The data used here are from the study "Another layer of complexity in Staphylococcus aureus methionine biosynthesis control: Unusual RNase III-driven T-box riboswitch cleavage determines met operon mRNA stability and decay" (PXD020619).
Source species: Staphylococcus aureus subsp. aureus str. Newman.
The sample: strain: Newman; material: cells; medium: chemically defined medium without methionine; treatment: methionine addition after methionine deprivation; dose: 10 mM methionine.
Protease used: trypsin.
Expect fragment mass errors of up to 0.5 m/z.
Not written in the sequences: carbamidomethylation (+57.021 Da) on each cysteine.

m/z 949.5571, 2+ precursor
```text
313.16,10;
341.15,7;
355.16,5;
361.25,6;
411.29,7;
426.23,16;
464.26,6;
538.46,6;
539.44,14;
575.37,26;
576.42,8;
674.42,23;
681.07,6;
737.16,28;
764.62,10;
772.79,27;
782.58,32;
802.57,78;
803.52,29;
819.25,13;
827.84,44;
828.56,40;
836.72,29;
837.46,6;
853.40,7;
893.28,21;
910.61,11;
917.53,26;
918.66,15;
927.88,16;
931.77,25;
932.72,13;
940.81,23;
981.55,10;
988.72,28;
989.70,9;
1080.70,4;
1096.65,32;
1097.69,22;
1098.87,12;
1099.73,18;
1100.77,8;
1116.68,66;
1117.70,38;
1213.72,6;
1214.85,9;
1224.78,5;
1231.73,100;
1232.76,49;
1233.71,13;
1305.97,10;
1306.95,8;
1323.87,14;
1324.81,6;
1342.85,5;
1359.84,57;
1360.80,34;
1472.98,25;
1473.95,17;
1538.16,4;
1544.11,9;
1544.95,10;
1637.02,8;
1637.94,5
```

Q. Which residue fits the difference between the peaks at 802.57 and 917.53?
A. Observed difference: 114.96. Matching residue: aspartate (D). Residue mass: 115.03.

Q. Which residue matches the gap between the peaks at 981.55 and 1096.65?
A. Difference 115.10, in line with aspartate (D) (residue mass 115.03).

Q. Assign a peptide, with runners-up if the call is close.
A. IIQALKDQADKVTLVSR, 0.99

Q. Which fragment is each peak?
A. [(361.25, "y(3) +VSR"), (575.37, "y(5) +TL"), (674.42, "y(6) +V"), (802.57, "y(7) +K"), (917.53, "y(8) +D"), (988.72, "y(9) +A"), (1116.68, "y(10) +Q"), (1231.73, "y(11) +D"), (1359.84, "y(12) +K"), (1472.98, "y(13) +L"), (737.16, "y(13)++"), (1544.11, "y(14) +A"), (772.79, "y(14)++"), (836.72, "y(15)++ +Q"), (893.28, "y(16)++ +I"), (355.16, "b(3) +IIQ"), (426.23, "b(4) +A"), (539.44, "b(5) +L"), (782.58, "b(7) +KD"), (910.61, "b(8) +Q"), (981.55, "b(9) +A"), (1096.65, "b(10) +D"), (1224.78, "b(11) +K"), (1323.87, "b(12) +V"), (1637.02, "b(15) +TLV"), (819.25, "b(15)++"), (1099.73, "y(10)-NH3"), (1213.72, "y(11)-H2O"), (1342.85, "y(12)-NH3"), (764.62, "b(7)-H2O"), (940.81, "precursor-H2O++"), (576.42, "y(5) isotope"), (803.52, "y(7) isotope"), (918.66, "y(8) isotope"), (989.70, "y(9) isotope"), (1097.69, "b(10) isotope"), (1100.77, "y(10)-NH3 isotope"), (1117.70, "y(10) isotope"), (1232.76, "y(11) isotope"), (1324.81, "b(12) isotope"), (1360.80, "y(12) isotope"), (1473.95, "y(13) isotope"), (1544.95, "y(14) isotope"), (1637.94, "b(15) isotope")]

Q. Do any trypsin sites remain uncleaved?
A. n = 2; after K6 and K11.